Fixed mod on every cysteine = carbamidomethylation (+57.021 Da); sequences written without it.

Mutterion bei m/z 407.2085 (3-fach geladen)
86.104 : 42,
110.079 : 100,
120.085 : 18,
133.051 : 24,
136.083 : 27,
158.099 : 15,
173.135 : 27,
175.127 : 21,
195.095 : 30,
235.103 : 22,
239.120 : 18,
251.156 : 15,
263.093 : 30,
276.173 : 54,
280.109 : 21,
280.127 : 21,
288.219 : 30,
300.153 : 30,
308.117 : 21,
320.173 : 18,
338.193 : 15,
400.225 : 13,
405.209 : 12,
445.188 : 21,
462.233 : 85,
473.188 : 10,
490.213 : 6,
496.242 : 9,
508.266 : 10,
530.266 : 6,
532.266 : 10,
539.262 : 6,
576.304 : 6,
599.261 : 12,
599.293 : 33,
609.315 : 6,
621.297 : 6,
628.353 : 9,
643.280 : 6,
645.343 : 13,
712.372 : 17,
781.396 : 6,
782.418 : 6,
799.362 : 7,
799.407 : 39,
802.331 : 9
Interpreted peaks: 280.109 a2; 300.153 y5 2+; 405.209 y3; 462.233 y4; 490.213 b4-H2O; 599.293 y5; 621.297 b5; 712.372 y6; 781.396 y7-H2O; 799.407 y7
Proposed peptide: CFLSLHGETR
Confidence in the match: near certain
Formula: C52H82N16O16S
Calculated mass: 1218.5815 Da
Explained intensity: 27%
Bonds covered: 5 of 9
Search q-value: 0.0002
Precursor neutral mass: 1218.604 Da

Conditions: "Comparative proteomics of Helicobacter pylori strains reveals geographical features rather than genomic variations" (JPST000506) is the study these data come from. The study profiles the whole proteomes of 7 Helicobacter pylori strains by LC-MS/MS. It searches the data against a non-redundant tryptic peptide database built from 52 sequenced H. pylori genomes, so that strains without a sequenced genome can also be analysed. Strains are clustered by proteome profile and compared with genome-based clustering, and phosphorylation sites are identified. Bacterial cell lysates digested with trypsin, with phosphopeptide analysis; LC-MS/MS on Q Exactive and TripleTOF 5600 instruments. The sample: organism: Helicobacter pylori. Enzyme: trypsin.